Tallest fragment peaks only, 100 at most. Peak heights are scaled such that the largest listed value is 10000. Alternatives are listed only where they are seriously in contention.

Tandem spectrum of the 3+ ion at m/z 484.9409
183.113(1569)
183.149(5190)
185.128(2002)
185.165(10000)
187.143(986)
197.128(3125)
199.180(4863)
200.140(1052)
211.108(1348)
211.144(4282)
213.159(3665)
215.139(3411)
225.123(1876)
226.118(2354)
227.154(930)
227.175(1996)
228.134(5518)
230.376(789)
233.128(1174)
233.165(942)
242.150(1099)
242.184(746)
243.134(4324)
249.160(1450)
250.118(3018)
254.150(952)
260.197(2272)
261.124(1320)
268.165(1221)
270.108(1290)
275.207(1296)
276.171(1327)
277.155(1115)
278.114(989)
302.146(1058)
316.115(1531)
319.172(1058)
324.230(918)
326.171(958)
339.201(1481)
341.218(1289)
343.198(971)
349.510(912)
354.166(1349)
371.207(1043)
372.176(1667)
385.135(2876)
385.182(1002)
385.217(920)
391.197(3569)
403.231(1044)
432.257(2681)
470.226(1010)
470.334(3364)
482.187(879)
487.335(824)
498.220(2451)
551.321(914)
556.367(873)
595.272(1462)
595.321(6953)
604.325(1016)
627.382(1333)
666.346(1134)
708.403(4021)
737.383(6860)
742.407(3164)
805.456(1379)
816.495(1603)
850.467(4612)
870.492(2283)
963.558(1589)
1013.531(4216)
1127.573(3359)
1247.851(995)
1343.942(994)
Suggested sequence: VIINYLADEFKK
Probability correct: 99%
Also possible: n/a
Molecular formula: C69H109N15O19 | Calculated monoisotopic mass: 1451.8024 Da | Intensity explained: 26% | Source protein: Chaperone protein DnaK (dnaK, Q8KEP3) | Order not fixed by the main ion series: V1-I2, E9-F10
Annotated peaks: a2 at 185.17 | y6 at 737.38 | y7 at 850.47 | y8 at 1013.53 | b2 at 213.16 | INY internal at 391.20 | y9 at 1127.57 | ADE internal at 316.12 | y2 at 275.21 | IIN internal at 341.22 | y5 at 666.35 | y4 at 551.32

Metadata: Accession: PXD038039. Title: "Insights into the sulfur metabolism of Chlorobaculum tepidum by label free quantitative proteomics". The sample is from Chlorobaculum tepidum TLS. Conditions of this sample: material: whole cell lysate; time: 40 hours post incubation. Enzyme: trypsin. Fragmentation used: HCD.